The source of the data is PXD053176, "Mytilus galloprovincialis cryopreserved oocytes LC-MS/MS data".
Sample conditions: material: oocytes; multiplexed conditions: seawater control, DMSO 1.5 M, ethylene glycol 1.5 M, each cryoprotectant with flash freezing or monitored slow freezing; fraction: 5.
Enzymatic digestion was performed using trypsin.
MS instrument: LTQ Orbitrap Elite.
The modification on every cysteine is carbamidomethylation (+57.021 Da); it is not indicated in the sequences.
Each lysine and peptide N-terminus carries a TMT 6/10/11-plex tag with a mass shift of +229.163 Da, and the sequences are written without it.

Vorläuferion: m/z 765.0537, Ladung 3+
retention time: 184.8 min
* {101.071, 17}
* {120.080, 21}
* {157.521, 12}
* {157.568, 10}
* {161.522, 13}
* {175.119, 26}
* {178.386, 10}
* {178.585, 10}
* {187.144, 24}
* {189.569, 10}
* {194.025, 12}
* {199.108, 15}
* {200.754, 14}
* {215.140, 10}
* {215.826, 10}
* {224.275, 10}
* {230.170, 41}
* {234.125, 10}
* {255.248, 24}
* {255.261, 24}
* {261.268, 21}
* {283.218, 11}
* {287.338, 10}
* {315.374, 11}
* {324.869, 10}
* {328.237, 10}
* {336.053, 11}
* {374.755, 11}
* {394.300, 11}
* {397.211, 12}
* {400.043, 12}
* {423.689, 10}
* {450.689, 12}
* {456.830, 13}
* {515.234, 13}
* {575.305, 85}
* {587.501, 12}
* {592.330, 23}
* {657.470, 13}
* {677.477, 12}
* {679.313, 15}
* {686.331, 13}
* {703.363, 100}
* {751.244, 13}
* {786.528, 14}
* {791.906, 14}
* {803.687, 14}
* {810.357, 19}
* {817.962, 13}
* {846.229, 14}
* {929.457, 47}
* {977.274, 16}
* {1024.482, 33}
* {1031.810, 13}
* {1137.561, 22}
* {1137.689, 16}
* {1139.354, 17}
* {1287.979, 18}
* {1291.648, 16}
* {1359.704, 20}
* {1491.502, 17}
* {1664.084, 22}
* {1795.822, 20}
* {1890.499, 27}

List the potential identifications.
VMDQPEQVITIMENFNR, confident, 99%

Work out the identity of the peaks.
- y1+, 175.12
- y5+, 679.31
- y6+, 810.36
- y8+, 1024.48
- y9+, 1137.56
- b3+, 575.31
- b4+, 703.36
- b6+, 929.46
- b4-NH3+, 686.33
- Imm-Q, 101.07
- Imm-F, 120.08
- whole tag, 230.17

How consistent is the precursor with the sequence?
The calculated value is m/z 765.0555, and the resulting error is -2.3 ppm.

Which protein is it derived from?
Malic enzyme (MGAL_10B065400, A0A8B6DXM7), residues 94 to 110.

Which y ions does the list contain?
y1, y5, y6, y8 and y9.

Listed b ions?
b3, b4 and b6.